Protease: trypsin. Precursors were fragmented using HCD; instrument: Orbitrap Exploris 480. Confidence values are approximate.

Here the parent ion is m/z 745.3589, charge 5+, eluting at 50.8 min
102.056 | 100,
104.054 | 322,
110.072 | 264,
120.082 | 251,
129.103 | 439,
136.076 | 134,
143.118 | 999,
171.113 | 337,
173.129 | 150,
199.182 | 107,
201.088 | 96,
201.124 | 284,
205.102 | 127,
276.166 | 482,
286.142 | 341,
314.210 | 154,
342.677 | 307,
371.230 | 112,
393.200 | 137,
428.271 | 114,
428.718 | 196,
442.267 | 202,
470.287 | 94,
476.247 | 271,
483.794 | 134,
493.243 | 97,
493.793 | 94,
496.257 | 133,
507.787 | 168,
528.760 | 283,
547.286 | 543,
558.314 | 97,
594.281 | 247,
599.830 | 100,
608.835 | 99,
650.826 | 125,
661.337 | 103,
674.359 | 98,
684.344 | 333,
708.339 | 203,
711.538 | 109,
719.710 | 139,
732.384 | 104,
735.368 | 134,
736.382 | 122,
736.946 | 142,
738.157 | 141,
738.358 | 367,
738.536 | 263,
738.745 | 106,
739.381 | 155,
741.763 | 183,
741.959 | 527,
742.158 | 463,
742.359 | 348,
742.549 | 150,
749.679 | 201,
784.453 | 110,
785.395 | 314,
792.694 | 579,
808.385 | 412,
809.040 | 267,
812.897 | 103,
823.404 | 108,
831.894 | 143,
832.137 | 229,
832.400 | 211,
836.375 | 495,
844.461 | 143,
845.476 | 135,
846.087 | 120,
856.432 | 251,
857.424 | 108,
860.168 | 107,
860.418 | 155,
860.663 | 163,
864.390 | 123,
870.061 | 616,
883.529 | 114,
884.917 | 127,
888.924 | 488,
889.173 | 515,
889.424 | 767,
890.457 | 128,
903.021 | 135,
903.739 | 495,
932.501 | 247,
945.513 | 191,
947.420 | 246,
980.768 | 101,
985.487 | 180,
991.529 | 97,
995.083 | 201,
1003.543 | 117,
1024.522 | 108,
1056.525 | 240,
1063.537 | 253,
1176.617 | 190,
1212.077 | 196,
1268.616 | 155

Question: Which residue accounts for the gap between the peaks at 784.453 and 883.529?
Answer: Here the gap is 99.076, a match for valine (V) with its residue mass of 99.068.

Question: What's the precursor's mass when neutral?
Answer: It comes to 3721.758 Da, via (m/z − 1.00728) × 5.

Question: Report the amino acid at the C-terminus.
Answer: R, that is, arginine.

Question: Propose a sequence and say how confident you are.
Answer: GIDLKEKVMTTMETARENMEDLMAEATHAAETR [almost certain, 99%]

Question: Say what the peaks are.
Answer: 143.118 is a2, 870.061 is y23+++, 792.694 is y21+++, 547.286 is y5, 741.959 is precursor-NH3^5, 903.739 is y24+++, 836.375 is y22+++, 276.166 is y2, 742.158 is precursor-NH3^5 isotope, 808.385 is b21+++, 742.359 is precursor-NH3^5 2nd isotope, 286.142 is b3, 171.113 is b2, 684.344 is y6, 104.054 is M immonium, 785.395 is y7, 342.677 is y6++, 528.760 is y10++, 476.247 is y4, 110.072 is H immonium, 856.432 is y8, 594.281 is y11++, 947.420 is y25+++, 1056.525 is y10, 708.339 is y13++, 442.267 is b8++, 749.679 is y20+++, 1212.077 is b21++, 428.718 is y8++, 741.763 is precursor-H2O^5, 985.487 is y9, 507.787 is b9++, 1268.616 is b22++, 393.200 is y7++, 650.826 is y12++, 846.087 is b22+++, 883.529 is b8, 371.230 is internal LKE, 784.453 is b7, 1024.522 is b18++, 102.056 is E immonium, 599.830 is b11-H2O++, 608.835 is b11++, 674.359 is b12++, 558.314 is b10++, 493.243 is y9++, 201.088 is internal AE

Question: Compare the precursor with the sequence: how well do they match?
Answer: That is an error of +4.3 ppm, since the calculated m/z is 745.3557.

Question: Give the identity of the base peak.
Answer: That peak, m/z 143.118, is a2: the first 2 residues (GI), charge 1+, minus CO.

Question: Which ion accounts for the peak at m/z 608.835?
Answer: At m/z 608.835: b11++, corresponding to the first 11 residues (GIDLKEKVMTT), charge 2+.